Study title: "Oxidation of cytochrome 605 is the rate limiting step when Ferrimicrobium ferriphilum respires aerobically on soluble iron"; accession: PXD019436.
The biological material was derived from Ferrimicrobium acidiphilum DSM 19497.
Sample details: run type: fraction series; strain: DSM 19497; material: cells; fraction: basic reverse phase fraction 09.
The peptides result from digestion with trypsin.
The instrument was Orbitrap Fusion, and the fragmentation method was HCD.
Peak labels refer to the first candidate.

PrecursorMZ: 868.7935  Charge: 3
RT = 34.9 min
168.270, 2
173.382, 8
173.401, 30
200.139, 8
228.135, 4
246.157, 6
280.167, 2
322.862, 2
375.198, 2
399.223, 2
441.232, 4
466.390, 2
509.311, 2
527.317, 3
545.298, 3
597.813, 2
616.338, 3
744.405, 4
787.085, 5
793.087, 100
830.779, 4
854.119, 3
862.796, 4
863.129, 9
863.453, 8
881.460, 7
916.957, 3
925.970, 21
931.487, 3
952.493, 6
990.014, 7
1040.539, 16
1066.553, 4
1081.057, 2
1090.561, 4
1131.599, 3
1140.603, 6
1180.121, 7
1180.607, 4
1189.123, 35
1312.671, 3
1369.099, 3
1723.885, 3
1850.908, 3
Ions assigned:
246.157 y2 +AR
375.198 y3 +E
545.298 y5 +AV
616.338 y6 +A
744.405 y7 +Q
881.460 y8 +H
441.232 y8^2
952.493 y9 +A
597.813 y11^2 +EL
1850.908 y17
925.970 y17^2
990.014 y18^2 +K
1040.539 y19^2 +T
1140.603 y21^2 +TV
1189.123 y22^2 +P
793.087 y22^3
830.779 y23^3 +L
228.135 b2 +NL
1723.885 b16
1180.121 b22^2
863.453 y8-H2O
916.957 y17-H2O^2
1081.057 y20-H2O^2
1131.599 y21-H2O^2
1180.607 y22-NH3^2
200.139 a2
862.796 p-H2O^3
863.129 p-NH3^3
399.223 internal-PTVT
527.317 internal-PTVTK
Candidates:
* NLPTVTKPTSQ(deam)LEELAHQAAVEAR, probability 85%
Mods: deamidation on Q11; Calculated monoisotopic mass: 2603.3555 Da; Error: +1.2 ppm; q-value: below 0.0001; Protein: Cysteine-rich secretory protein family protein (FEAC_13360, A0A0D8FV72); Residues: 108-131; Protein's organism: Ferrimicrobium acidiphilum; Precursor neutral mass: 2603.359 Da; Residues the ladder does not order: T4-V5, P8-E13, E14-L15, A20-V21, A23-R24